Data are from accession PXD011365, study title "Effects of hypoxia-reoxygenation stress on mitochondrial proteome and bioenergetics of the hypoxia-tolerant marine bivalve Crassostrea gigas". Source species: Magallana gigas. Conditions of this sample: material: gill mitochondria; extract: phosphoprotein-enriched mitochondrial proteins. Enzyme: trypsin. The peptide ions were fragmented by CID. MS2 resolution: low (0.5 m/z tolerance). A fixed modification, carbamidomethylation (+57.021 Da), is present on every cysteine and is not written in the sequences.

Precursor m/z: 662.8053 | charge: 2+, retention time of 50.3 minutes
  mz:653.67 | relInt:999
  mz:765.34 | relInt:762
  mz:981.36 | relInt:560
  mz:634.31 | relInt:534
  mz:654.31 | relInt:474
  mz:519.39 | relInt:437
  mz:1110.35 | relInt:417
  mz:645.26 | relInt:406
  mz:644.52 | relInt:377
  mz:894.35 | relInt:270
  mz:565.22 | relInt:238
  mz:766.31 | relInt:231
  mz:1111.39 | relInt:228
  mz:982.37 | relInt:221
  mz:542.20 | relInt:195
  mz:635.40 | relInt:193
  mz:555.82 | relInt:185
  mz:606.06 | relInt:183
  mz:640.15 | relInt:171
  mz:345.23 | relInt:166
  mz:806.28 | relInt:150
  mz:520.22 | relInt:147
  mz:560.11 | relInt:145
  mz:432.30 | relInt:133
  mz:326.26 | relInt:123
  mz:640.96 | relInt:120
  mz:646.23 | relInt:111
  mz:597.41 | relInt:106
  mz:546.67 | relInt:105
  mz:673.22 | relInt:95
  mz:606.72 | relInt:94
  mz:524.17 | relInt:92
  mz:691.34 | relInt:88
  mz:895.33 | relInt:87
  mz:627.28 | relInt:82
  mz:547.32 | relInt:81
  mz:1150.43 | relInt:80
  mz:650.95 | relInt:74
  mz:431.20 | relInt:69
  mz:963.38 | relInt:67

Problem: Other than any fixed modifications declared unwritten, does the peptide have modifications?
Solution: No, none to report.

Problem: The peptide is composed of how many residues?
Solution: Residue count: 12.

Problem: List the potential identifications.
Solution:
  LTESEMDSSGIR | 0.99

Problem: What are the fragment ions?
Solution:
ion	m/z
y3	345.23
y4	432.30
y5	519.39
y6	634.31
y7	765.34
y8	894.35
y9	981.36
y10	1110.35
y10 2+	555.82
y11 2+	606.72
b4	431.20
b5	560.11
b6	691.34
b7	806.28
b11	1150.43
y9-H2O	963.38
y11-H2O 2+	597.41
b3-H2O	326.26
b5-H2O	542.20
b6-H2O	673.22
prec-H2O 2+	653.67
y5 iso1	520.22
y6 iso1	635.40
y7 iso1	766.31
y8 iso1	895.33
y9 iso1	982.37
y10 iso1	1111.39

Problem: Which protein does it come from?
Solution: HIG1 domain-containing protein (A0A8W8NET8), residues 21 to 32 (shared; other genes: 1).

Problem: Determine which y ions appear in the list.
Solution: y3, y4, y5, y6, y7, y8, y9, y10 and y11.

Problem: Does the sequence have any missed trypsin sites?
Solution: Zero.